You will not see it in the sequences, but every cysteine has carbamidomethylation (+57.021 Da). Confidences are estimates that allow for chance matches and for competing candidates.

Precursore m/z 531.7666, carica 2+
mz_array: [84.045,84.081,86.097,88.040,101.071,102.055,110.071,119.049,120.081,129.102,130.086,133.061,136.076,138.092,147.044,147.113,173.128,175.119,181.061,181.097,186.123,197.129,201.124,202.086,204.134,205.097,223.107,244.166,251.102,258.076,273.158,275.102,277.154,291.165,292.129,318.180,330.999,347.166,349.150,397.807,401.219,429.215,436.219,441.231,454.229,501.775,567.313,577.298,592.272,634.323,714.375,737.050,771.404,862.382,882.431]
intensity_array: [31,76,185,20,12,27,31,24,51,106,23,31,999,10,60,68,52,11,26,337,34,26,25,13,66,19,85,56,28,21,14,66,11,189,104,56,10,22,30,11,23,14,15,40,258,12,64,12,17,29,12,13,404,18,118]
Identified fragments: 147.113 = y1+, 204.134 = y2+, 291.165 = y3+, 454.229 = y4+, 567.313 = y5+, 714.375 = y6+, 771.404 = y7+, 292.129 = b2+, 349.150 = b3+, 129.102 = y1-H2O+, 130.086 = y1-NH3+, 186.123 = y2-H2O+, 273.158 = y3-H2O+, 436.219 = y4-H2O+, 882.431 = y8-NH3+, 441.231 = y8-H2O++, 275.102 = b2-NH3+, 592.272 = b5-NH3+, 205.097 = internal-GF, 223.107 = internal-YS-CO, 251.102 = internal-YS, 277.154 = internal-IY, 318.180 = internal-GFI, 84.045 = Imm-Q-NH3, 84.081 = Imm-K-NH3, 86.097 = Imm-L/I, 101.071 = Imm-Q, 120.081 = Imm-F, 136.076 = Imm-Y
ID: YQGFIYSGK [almost certain, 99%]
Chemical formula: C51H71N11O14; Theoretical neutral mass: 1061.5182 Da; Mass error: +0.4 ppm; Intensity explained: 77%; Bonds covered: 7 of 8; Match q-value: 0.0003; Observed mass: 1061.519 Da; Residues the ladder does not order: Y1-Q2

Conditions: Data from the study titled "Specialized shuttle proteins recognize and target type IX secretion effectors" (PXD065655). The biological source of the sample is Flavobacterium johnsoniae. Recorded for this sample: strain: CJ1827 (streptomycin-resistant derivative of ATCC 17061); material: cell lysate; medium: Casitone Yeast Extract (CYE); extract: anti-GFP co-immunoprecipitation after DSSO cross-linking. The protein sample was treated with trypsin for digestion. Run on Q Exactive Plus. Processing: isotope clusters collapsed and converted to charge 1; other peaks left as measured.